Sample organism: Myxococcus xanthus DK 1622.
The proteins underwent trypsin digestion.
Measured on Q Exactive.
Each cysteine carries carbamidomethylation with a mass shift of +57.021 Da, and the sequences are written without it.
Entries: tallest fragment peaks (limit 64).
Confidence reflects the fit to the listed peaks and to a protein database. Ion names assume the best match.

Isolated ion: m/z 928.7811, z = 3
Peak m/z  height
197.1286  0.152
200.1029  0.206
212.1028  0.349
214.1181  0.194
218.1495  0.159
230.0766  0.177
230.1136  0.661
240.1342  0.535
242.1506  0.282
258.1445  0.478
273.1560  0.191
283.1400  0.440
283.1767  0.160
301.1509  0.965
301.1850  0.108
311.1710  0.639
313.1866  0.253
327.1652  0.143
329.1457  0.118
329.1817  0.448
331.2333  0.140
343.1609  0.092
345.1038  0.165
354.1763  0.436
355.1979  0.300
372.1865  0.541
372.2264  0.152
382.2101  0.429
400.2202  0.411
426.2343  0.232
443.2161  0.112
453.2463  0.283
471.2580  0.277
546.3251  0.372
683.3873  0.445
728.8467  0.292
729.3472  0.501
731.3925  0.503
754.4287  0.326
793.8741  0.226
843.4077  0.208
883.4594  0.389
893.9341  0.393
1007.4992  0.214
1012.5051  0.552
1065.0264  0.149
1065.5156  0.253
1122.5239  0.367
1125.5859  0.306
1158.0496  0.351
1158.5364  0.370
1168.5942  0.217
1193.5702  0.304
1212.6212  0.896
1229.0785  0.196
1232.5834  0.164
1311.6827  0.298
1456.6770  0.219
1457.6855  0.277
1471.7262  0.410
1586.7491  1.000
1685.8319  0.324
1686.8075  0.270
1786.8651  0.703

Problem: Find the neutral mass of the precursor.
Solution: Take the m/z, subtract 1.00728, multiply what remains by 3, and you get 2783.321 Da.

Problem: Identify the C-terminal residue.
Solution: That is lysine (K).

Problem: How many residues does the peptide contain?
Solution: Number of residues: 27.

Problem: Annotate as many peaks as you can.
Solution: {"218.1495": "y2 +AK", "331.2333": "y3 +L", "546.3251": "y5 +SQ", "683.3873": "y6 +H", "754.4287": "y7 +A", "883.4594": "y8 +E", "1012.5051": "y9 +E", "1125.5859": "y10 +L", "1212.6212": "y11 +S", "1311.6827": "y12 +V", "1471.7262": "y13 +C", "1586.7491": "y14 +D", "793.8741": "y14^2+", "1685.8319": "y15 +V", "843.4077": "y15^2+", "1786.8651": "y16 +T", "893.9341": "y16^2+", "1007.4992": "y18^2+ +NI", "258.1445": "b3 +VAS", "329.1817": "b4 +A", "400.2202": "b5 +A", "471.2580": "b6 +A", "240.1342": "b3-18", "311.1710": "b4-18", "382.2101": "b5-18", "453.2463": "b6-18", "301.1850": "a4", "372.2264": "a5", "212.1028": "int ASA-18", "214.1181": "int AAA", "230.0766": "int DN", "230.1136": "int ASA", "242.1506": "int QL", "301.1509": "int ASAA", "313.1866": "int QLA", "329.1457": "int AAAD", "443.2161": "int LEEA"}

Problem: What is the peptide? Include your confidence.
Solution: VASAAAADNNITVDCVSLEEAHSQLAK (prob. 0.90)

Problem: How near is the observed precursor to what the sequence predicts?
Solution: The mass error is -6.5 ppm, as the calculated m/z is 928.7871.

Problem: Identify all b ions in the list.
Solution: b3, b4, b5 and b6.

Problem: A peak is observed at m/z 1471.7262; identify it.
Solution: The m/z 1471.7262 peak is y13, meaning the last 13 residues (CVSLEEAHSQLAK), charge 1+.